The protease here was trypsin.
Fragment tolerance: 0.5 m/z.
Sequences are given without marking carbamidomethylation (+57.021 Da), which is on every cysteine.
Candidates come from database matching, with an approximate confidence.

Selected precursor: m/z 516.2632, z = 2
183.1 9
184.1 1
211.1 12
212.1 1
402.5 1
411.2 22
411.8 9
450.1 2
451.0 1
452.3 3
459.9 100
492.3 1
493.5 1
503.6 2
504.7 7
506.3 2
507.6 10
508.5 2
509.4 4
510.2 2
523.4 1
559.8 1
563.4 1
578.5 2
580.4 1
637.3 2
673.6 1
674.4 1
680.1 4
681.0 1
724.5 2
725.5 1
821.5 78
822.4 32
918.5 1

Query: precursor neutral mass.
The expression (m/z − 1.00728) × 2 evaluates to 1030.512 Da.

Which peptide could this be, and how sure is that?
{"LPPSNAYNR": "99%"}

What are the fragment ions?
459.9 -> y8^2+ | 821.5 -> y7 | 822.4 -> y7 M+1 | 411.2 -> y7^2+ | 211.1 -> b2 | 507.6 -> parent-H2O^2+ | 183.1 -> a2 | 509.4 -> b5 | 452.3 -> y3

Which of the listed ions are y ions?
y3, y7 and y8.

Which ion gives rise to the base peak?
m/z 459.9 is assigned as y8^2+, that is, the last 8 residues (PPSNAYNR), charge 2+.

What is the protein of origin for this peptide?
Citrate synthase (CHLRE_03g149100v5, A0A2K3DVJ7), residues 479 to 487.

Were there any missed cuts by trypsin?
Missed sites: 0.